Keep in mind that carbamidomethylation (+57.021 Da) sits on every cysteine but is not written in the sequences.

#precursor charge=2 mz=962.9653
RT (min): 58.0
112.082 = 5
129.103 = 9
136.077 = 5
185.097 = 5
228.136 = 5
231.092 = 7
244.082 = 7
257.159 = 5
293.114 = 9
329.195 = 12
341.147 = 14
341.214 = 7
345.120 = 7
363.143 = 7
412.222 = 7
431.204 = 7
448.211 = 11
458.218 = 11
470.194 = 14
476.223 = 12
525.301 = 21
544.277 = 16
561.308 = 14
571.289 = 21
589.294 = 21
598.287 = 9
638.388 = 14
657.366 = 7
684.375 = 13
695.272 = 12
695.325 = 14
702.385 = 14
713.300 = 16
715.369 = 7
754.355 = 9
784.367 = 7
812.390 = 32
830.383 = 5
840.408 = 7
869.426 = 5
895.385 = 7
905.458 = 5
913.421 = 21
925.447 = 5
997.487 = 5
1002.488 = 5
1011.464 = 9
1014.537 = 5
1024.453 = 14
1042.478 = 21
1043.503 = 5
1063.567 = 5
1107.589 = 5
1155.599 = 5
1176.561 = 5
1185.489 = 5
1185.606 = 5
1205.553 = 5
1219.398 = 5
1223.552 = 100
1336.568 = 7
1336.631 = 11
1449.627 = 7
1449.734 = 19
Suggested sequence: M(ox)TGGLLIPDQEKDVTEY [probable]
PTMs: oxidation on M1
Calculated mass: 1923.9136 Da
Error: +1.3 ppm
Intensity explained: 48%
Bonds covered: 5 of 16
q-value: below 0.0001
Neutral mass: 1923.916 Da
Fragment annotation: 754.355 [y6] | 1011.464 [y8] | 1223.552 [y10] | 1336.631 [y11] | 1449.734 [y12] | 476.223 [b5] | 589.294 [b6] | 702.385 [b7] | 293.114 [y2-H2O] | 1205.553 [y10-H2O] | 345.120 [b4-H2O] | 412.222 [b5-CH4SO] | 525.301 [b6-CH4SO] | 571.289 [b6-H2O] | 638.388 [b7-CH4SO] | 684.375 [b7-H2O] | 561.308 [a6] | 228.136 [int GGL] | 341.147 [int PDQ] | 598.287 [int PDQEK] | 136.077 [imm. Y]

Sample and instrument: Sampled organism(s): Cyprinus carpio. The sample: material: skin mucus; treatment: Ichthyophthirius multifiliis exposure by cohabitation; time: 9 days post-exposure; group: exposed 9 days. Proteins were cut into peptides with trypsin. Run on TripleTOF 5600.